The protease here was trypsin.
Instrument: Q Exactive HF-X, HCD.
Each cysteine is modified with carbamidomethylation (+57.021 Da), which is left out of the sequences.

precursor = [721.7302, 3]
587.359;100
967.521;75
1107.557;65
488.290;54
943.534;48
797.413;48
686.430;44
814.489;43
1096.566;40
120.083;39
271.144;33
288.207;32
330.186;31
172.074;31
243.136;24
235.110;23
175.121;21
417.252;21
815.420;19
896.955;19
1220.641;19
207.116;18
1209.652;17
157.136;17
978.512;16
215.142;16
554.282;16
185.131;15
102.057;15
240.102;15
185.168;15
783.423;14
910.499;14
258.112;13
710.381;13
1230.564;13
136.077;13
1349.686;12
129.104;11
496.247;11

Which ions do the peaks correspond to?
175.12	y1 +R
288.21	y2 +L
417.25	y3 +E
488.29	y4 +A
587.36	y5 +V
686.43	y6 +V
814.49	y7 +Q
943.53	y8 +E
185.13	b2 +AL
978.51	b11
1107.56	b12 +E
554.28	b12²⁺
1220.64	b13 +I
1349.69	b14 +E
157.14	a2
215.14	int(EI-CO)
240.10	int(EQ-H2O)
243.14	int(EI)
258.11	int(EQ)
102.06	immonium E

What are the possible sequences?
ALAIHAGATGDEIEQVVAELR
How sure: 99%
Likely also present: FSLEGLSTIDSFK, 2+, precursor 722.38. Ions: b2 235.11, y4 496.25, y6 710.38, y7 797.41, y8 910.50, y9 967.52, y10 1096.57, y11 1209.65